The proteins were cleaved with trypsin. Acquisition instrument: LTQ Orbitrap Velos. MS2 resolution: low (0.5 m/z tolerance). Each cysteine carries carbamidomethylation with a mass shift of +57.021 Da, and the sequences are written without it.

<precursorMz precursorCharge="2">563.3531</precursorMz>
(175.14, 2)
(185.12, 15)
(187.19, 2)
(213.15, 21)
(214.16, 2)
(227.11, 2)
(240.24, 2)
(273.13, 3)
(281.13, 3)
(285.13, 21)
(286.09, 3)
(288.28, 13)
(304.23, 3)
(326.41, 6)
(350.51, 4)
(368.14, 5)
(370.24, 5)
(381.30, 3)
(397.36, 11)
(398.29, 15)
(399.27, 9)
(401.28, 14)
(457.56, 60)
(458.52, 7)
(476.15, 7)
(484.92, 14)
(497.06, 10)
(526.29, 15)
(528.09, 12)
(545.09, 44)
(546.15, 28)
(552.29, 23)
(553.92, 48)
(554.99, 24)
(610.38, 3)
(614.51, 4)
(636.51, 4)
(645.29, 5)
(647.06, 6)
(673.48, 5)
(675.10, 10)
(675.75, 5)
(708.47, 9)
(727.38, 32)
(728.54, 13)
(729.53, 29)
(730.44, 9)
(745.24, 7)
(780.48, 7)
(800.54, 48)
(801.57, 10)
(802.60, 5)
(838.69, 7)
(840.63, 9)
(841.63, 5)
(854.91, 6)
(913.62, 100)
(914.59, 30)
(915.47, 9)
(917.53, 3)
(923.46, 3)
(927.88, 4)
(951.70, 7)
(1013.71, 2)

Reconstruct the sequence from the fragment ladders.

The uncharged mass of the precursor at m/z 563.3531 (2+) is 1124.692 Da.

y ions, from the C-terminus, starting at water plus a proton (19.018):
y1 175.14: +156.12 = R
y2 288.28: +113.14 = L/I
y3 401.28: +113.00 = L/I
y5 614.51: +213.23 = maybe G + R, or N + V; order not shown
y6 729.53: +115.02 = D
y7 800.54: +71.01 = A
y8 913.62: +113.08 = L/I
Between the last y ion and the whole peptide (MH+): 212.08 = maybe D + P, or L/I + V; order not shown

b-ion ladder, read starting at the N-terminus, from a single proton (1.007):
b2 213.15: +212.14 = maybe D + P, or L/I + V; order not shown
b3 326.41: +113.26 = L/I
b4 397.36: +70.95 = A
b 838.69: +441.33 = a gap, not read here
b 951.70: +113.01 = L/I
Taking water and the last b ion from MH+ leaves 155.99 = R

Partial sequence: (212.14 Da)LAD(213.23 Da)LLR. L is written for L/I.

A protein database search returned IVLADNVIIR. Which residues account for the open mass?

IV accounts for the 212.14 gap (calc. 212.152).
NV accounts for the 213.23 gap (calc. 213.111).
Whole peptide: calculated 1124.692 Da, measured 1124.692.

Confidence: 99%
What each peak is: y8 at 913.62, y8++ at 457.56, y7 at 800.54, parent-H2O++ at 553.92, y8 M+1 at 914.59, y6 at 729.53, b2 at 213.15, a2 at 185.12, y3 at 401.28, y2 at 288.28, b4 at 397.36, y7 M+1 at 801.57, b7-NH3 at 708.47, y6 M+1 at 730.44, b8 at 838.69, b9 at 951.70, b3 at 326.41, y5 at 614.51, y1 at 175.14